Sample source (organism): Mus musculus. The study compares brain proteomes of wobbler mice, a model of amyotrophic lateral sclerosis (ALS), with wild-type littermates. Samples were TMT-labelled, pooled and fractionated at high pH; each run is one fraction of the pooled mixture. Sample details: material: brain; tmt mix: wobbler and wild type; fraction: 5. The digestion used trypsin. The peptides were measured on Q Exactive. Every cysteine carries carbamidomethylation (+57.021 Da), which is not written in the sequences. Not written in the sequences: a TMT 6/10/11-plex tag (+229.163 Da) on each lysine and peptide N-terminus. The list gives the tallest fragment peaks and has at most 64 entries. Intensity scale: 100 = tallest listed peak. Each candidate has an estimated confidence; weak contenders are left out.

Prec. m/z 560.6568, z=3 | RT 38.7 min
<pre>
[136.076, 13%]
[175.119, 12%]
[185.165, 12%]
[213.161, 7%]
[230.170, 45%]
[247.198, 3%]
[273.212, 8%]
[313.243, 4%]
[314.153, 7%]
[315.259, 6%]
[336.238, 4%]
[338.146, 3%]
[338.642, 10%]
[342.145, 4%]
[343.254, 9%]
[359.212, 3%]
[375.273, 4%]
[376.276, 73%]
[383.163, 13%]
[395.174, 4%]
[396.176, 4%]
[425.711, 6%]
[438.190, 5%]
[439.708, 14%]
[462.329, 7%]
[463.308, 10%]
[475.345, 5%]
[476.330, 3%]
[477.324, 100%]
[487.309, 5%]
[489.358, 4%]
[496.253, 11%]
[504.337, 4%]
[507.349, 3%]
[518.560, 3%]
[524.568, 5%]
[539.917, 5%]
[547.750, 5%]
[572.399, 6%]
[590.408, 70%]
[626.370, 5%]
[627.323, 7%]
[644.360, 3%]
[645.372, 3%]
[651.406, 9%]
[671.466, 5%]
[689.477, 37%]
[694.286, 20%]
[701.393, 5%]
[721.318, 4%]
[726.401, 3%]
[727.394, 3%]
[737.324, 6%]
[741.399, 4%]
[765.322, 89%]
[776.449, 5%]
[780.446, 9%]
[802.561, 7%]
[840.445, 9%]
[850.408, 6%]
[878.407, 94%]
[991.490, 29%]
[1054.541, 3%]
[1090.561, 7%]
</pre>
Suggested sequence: CCSGAIIVLTK
Chance of being right: 0.99
Other possibilities: none in contention
Mods: only the fixed ones; Chemical formula: C67[13C]8H132N16[15N]2O20S2; Calculated mass: 1678.9516 Da; Precursor error: -1.8 ppm; Share of listed intensity explained: 69%; Bonds covered: 7 of 10; Precursor neutral mass: 1678.949 Da; Residues whose order the peaks leave open: C1-G4
Ion assignments:
<pre>
[136.076, 13%] = unassigned
[175.119, 12%] = unassigned
[185.165, 12%] = internal IV-CO
[213.161, 7%] = internal IV
[230.170, 45%] = cleaved tag
[247.198, 3%] = unassigned
[273.212, 8%] = unassigned
[313.243, 4%] = unassigned
[314.153, 7%] = unassigned
[315.259, 6%] = unassigned
[336.238, 4%] = y4-H2O++
[338.146, 3%] = unassigned
[338.642, 10%] = unassigned
[342.145, 4%] = unassigned
[343.254, 9%] = unassigned
[359.212, 3%] = unassigned
[375.273, 4%] = unassigned
[376.276, 73%] = y1
[383.163, 13%] = unassigned
[395.174, 4%] = unassigned
[396.176, 4%] = unassigned
[425.711, 6%] = unassigned
[438.190, 5%] = unassigned
[439.708, 14%] = unassigned
[462.329, 7%] = unassigned
[463.308, 10%] = unassigned
[475.345, 5%] = unassigned
[476.330, 3%] = unassigned
[477.324, 100%] = y2
[487.309, 5%] = unassigned
[489.358, 4%] = unassigned
[496.253, 11%] = unassigned
[504.337, 4%] = unassigned
[507.349, 3%] = unassigned
[518.560, 3%] = unassigned
[524.568, 5%] = unassigned
[539.917, 5%] = unassigned
[547.750, 5%] = unassigned
[572.399, 6%] = y3-H2O
[590.408, 70%] = y3
[626.370, 5%] = unassigned
[627.323, 7%] = unassigned
[644.360, 3%] = unassigned
[645.372, 3%] = unassigned
[651.406, 9%] = unassigned
[671.466, 5%] = y4-H2O
[689.477, 37%] = y4
[694.286, 20%] = b4
[701.393, 5%] = unassigned
[721.318, 4%] = unassigned
[726.401, 3%] = unassigned
[727.394, 3%] = unassigned
[737.324, 6%] = a5
[741.399, 4%] = unassigned
[765.322, 89%] = b5
[776.449, 5%] = unassigned
[780.446, 9%] = unassigned
[802.561, 7%] = y5
[840.445, 9%] = unassigned
[850.408, 6%] = a6
[878.407, 94%] = b6
[991.490, 29%] = b7
[1054.541, 3%] = unassigned
[1090.561, 7%] = b8
</pre>